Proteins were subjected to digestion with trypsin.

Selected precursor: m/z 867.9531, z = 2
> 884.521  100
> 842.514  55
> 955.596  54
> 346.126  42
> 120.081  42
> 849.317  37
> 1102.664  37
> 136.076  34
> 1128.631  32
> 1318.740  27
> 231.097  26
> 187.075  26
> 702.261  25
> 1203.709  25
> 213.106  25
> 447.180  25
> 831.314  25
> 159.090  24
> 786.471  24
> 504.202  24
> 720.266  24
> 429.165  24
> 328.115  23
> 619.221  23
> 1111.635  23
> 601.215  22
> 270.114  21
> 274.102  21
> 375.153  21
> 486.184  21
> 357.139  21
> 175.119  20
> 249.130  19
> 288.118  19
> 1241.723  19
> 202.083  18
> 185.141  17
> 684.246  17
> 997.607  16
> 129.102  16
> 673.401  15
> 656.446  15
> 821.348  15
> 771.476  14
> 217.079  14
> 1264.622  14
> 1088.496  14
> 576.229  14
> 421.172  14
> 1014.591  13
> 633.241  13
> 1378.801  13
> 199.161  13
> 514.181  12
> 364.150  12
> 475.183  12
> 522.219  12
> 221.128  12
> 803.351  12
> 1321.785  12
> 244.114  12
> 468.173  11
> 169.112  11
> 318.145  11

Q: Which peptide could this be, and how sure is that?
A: GETEDTFIADLVVGLR - 0.99

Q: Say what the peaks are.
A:
175.12 y1
656.45 y6
771.48 y7
842.51 y8
955.60 y9
1102.66 y10
1203.71 y11
1318.74 y12
288.12 b3
633.24 b6
514.18 b5-H2O
328.12 int. TED-H2O
346.13 int. TED
364.15 int. DTF
120.08 F immonium

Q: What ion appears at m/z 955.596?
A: Identity of m/z 955.596: y9 - the last 9 residues (IADLVVGLR), charge 1+.